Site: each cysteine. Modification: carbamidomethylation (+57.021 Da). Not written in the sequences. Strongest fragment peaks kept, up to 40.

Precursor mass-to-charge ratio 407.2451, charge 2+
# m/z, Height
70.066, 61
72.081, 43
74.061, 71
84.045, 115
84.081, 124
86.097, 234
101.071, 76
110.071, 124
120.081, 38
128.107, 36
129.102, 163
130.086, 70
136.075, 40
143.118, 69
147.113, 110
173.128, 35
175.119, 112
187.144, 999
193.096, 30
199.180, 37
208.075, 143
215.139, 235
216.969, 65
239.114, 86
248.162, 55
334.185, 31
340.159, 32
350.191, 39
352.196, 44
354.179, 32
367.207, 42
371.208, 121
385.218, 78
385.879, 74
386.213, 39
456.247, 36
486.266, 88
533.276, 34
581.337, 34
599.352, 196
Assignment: TLITHTK
How sure: near certain, 99%
Elemental formula: C36H64N10O11 | Theoretical neutral mass: 812.4756 Da | Error: +0.1 ppm | Backbone bonds with an ion: 5 of 6 | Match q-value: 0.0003 | Source protein: Beta-glucuronidase (Gusb, P12265) | Species: Mus musculus | Observed mass: 812.476 Da | Order not fixed by the main ion series: T1-L2
Assignments: a(1) at 74.061 | Imm-K-NH3 at 84.081 | Imm-L/I at 86.097 | Imm-H at 110.071 | y(1)-H2O at 129.102 | y(1)-NH3 at 130.086 | y(1) at 147.113 | a(2) at 187.144 | b(2) at 215.139 | internal-TH at 239.114 | y(2) at 248.162 | internal-ITH-H2O at 334.185 | internal-THT at 340.159 | internal-ITH at 352.196 | y(3)-H2O at 367.207 | y(3) at 385.218 | y(4) at 486.266 | y(5)-H2O at 581.337 | y(5) at 599.352

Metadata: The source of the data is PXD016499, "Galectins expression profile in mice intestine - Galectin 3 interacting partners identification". The sample derives from Mus musculus. The sample: strain: C57BL/6; material: jejunum enterocytes. Digestion protease: trypsin. The method of fragmentation was HCD.